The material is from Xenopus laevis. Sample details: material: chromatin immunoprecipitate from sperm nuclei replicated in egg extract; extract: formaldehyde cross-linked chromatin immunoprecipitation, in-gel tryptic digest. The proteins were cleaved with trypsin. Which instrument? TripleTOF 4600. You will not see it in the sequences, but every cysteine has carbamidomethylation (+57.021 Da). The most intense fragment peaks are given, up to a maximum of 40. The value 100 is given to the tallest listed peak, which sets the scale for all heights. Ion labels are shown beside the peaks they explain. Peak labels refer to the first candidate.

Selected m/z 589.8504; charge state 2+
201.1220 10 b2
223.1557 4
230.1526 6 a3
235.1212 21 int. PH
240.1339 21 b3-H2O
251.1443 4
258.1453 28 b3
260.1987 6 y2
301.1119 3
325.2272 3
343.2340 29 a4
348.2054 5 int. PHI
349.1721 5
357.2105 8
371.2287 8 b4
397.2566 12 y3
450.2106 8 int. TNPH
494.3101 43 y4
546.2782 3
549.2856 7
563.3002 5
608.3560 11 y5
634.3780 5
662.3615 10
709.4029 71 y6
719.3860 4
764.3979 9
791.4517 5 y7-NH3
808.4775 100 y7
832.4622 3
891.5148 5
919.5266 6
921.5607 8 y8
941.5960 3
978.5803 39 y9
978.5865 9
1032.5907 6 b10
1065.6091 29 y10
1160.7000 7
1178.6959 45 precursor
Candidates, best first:
1) LSGIVTNPHIK 0.99
Monoisotopic mass: 1177.6819 Da | Mass error: +3.7 ppm | Cleavages seen: 10 of 10 | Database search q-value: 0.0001 | Precursor neutral mass: 1177.686 Da | Order not shown by the fragments: none